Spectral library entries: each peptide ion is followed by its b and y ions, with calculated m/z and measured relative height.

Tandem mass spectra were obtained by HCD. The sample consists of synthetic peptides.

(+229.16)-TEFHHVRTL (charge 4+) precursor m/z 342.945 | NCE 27
132.102	6	y1
233.150	6	y2
244.663	2	y4^2
254.817	4	y6^3
294.487	3	b5^3
303.840	15	y7^3
313.193	52	y5^2
331.218	100	b1
379.544	10	b7^3
381.722	97	y6^2
389.251	33	y3
413.226	5	b8^3
441.227	4	b5^2
455.256	33	y7^2
460.260	69	b2
488.319	63	y4
519.778	4	y8^2
607.329	13	b3
625.378	98	y5
744.388	10	b4
762.437	3	y6

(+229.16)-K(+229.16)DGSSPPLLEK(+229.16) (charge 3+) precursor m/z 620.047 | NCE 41
294.218	5	b1^2
351.731	77	b2^2
366.247	4	y4^2
376.276	100	y1
380.242	23	b3^2
414.773	16	y5^2
423.758	46	b4^2
463.300	45	y6^2
467.274	62	b5^2
505.318	72	y2
515.800	34	b6^2
550.332	15	y8^2
564.327	16	b7^2
587.428	8	b1
618.402	93	y3
620.869	28	b8^2
677.411	6	b9^2
702.455	20	b2
731.486	40	y4
741.932	3	b10^2
759.477	10	b3
828.539	83	y5
846.509	21	b4
925.592	43	y6
933.541	27	b5
1012.624	5	y7
1099.656	4	y8
1156.677	6	y9
1240.730	3	b8
1271.704	3	y10
1353.814	4	b9
1482.857	3	b10

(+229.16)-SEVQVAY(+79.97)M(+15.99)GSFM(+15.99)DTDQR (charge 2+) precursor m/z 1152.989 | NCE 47
175.119	23	y1
303.178	100	y2
317.202	23	b1
418.204	8	y3
446.245	67	b2
519.252	15	y4
545.313	32	b3
634.279	3	y5
673.372	44	b4
772.440	14	b5
843.477	9	b6
1086.507	1	b7

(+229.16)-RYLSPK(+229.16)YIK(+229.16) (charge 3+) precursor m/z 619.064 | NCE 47
376.276	100	y1
386.271	58	b1
489.360	33	y2
549.335	14	b2
553.871	20	y5^2
597.387	9	y6^2
602.384	13	b6^2
652.423	35	y3
662.419	12	b3
683.916	10	b7^2
735.460	5	y8^2
749.451	19	b4
846.503	12	b5

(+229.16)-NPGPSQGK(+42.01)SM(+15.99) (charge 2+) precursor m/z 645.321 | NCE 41
166.053	58	y1
253.085	86	y2
344.213	100	b1
423.191	4	y3
441.266	9	b2
498.287	42	b3
595.340	3	b4
682.372	14	b5
810.431	14	b6
867.452	21	b7
1037.558	5	b8

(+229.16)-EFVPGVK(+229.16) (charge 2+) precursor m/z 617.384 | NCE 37
315.213	2	y4^2
359.213	28	b1
376.276	18	y1
475.344	3	y2
506.281	52	b2
532.366	7	y3
605.350	48	b3
629.418	100	y4
702.402	1	b4
728.487	9	y5
759.424	4	b5
858.492	4	b6
875.555	6	y6

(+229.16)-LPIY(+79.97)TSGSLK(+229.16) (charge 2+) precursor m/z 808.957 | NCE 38
343.254	100	b1
376.276	36	y1
440.307	3	b2
489.360	13	y2
553.391	7	b3
576.392	7	y3
633.413	12	y4
637.833	15	y9^2
720.445	14	y5
796.421	3	b4
821.493	18	y6
897.468	2	b5
1041.522	2	b7
1064.523	12	y7
1274.660	43	y9

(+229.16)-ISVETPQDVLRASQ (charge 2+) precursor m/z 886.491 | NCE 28
147.076	6	y1
305.146	5	y3
343.254	97	b1
430.286	29	b2
461.247	8	y4
529.355	33	b3
574.331	7	y5
658.397	66	b4
673.399	100	y6
734.422	46	b11^2
759.445	69	b5
769.941	16	b12^2
788.426	8	y7
813.457	54	b13^2
984.556	8	b7
1013.537	49	y9
1099.583	77	b8
1114.585	41	y10
1198.652	15	b9
1243.628	29	y11
1311.736	10	b10
1342.696	11	y12
1429.728	62	y13

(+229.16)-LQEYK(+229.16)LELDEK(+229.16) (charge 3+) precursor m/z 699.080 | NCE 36
343.254	43	b1
376.276	37	y1
471.313	25	b2
505.318	100	y2
560.842	46	b5^2
600.355	34	b3
617.384	21	b6^2
620.345	34	y3
666.911	14	y7^2
681.905	68	b7^2
733.429	43	y4
738.447	16	b8^2
748.442	39	y8^2
763.419	18	b4
795.961	93	b9^2
812.964	26	y9^2
860.482	25	b10^2
862.472	29	y5
876.993	56	y10^2
975.556	31	y6
1120.677	5	b5
1362.803	6	b7
1590.914	4	b9

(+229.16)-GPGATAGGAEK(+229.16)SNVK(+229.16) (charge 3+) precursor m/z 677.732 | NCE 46
287.192	100	b1
376.276	100	y1
384.244	7	b2
441.266	31	b3
475.344	31	y2
512.303	49	b4
517.342	18	y5^2
581.863	6	y6^2
589.387	24	y3
613.351	40	b5
617.382	4	y7^2
645.893	5	y8^2
674.403	15	y9^2
676.419	43	y4
678.388	27	b11^2
684.388	19	b6
709.922	10	y10^2
721.904	6	b12^2
741.409	15	b7
760.446	14	y11^2
778.925	17	b13^2
795.964	4	y12^2
798.431	17	b8
824.475	7	y13^2
828.459	6	b14^2
869.468	20	b9
873.002	9	y14^2
998.510	14	b10
1033.677	6	y5
1347.800	7	y9
1418.837	6	y10

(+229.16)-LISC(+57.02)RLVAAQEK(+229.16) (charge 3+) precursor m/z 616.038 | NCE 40
317.192	6	y3^2
343.254	72	b1
376.276	100	y1
430.255	26	b5^2
456.338	56	b2
486.797	7	b6^2
505.318	55	y2
543.370	41	b3
571.849	10	b8^2
572.356	11	y8^2
607.368	9	b9^2
633.377	34	y3
671.397	16	b10^2
703.401	19	b4
704.414	53	y4
735.919	14	b11^2
752.429	20	y11^2
775.451	61	y5
859.502	9	b5
874.520	26	y6
987.604	18	y7
1470.830	7	b11

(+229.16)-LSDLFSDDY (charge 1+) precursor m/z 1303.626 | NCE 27
343.254	16	b1
430.286	10	b2
499.167	1	y4
545.313	71	b3
646.235	2	y5
658.397	44	b4
805.466	57	b5
892.498	23	b6
961.379	1	y8
1007.525	80	b7
1122.552	100	b8